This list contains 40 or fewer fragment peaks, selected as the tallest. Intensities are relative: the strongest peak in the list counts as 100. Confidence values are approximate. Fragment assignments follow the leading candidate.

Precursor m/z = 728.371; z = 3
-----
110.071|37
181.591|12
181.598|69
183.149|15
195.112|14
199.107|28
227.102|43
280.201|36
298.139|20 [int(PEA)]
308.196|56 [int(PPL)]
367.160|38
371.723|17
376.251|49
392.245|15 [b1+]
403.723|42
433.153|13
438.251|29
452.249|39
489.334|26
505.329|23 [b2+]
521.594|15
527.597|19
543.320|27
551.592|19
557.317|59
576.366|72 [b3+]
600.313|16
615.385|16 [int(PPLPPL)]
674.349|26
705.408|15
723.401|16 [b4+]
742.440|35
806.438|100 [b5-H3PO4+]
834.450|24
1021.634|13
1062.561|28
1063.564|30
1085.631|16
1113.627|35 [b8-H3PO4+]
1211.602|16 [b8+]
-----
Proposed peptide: (tmtpro)-SLAM(ox)T(ph)PPLPPLPEASVY, probability 0.90
Calculated monoisotopic mass: 2182.0958 Da
Matched intensity: 30%
Cleavages seen: 5 of 16
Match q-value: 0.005
From protein: Sorbin and SH3 domain containing 1 (Sorbs1, A0A5F8MPJ2)
Residues: 904-920
Organism: Mus musculus
Termini: one end was not made by the enzyme

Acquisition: Sample species: Mus musculus. The peptides result from digestion with trypsin. Fragmentation used: HCD.